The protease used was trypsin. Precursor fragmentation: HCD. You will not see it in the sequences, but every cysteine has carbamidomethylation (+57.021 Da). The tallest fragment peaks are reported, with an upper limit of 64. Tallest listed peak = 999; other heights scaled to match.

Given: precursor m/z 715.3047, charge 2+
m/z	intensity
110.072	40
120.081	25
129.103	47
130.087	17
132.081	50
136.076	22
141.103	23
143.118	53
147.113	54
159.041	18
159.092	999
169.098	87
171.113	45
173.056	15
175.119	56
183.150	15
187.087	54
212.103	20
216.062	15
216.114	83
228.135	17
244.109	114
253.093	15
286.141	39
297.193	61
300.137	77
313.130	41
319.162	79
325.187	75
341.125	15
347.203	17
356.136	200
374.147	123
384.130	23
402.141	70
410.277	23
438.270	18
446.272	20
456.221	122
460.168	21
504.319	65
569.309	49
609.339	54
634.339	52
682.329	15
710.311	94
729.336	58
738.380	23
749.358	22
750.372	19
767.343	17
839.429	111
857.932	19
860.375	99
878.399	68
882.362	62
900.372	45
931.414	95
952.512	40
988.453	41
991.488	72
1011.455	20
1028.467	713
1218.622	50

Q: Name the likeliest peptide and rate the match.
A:
1. [+43.0058]-DGWPAMCIHGDK - 99%

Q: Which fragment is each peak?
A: 110.072: imm(H); 129.103: y1-H2O; 130.087: y1-NH3; 141.103: internal PA-CO; 147.113: y1; 159.041: b1; 159.092: imm(W); 169.098: internal PA; 173.056: internal GD; 216.062: b2; 216.114: internal GW-CO; 244.109: internal GW; 300.137: internal PAM; 319.162: y3; 374.147: a3; 384.130: b3-H2O; 402.141: b3; 456.221: y4; 460.168: internal PAMC; 569.309: y5; 710.311: internal PAMCIH; 729.336: y6; 860.375: y7; 931.414: y8; 1028.467: y9

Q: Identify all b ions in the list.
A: b1, b2 and b3.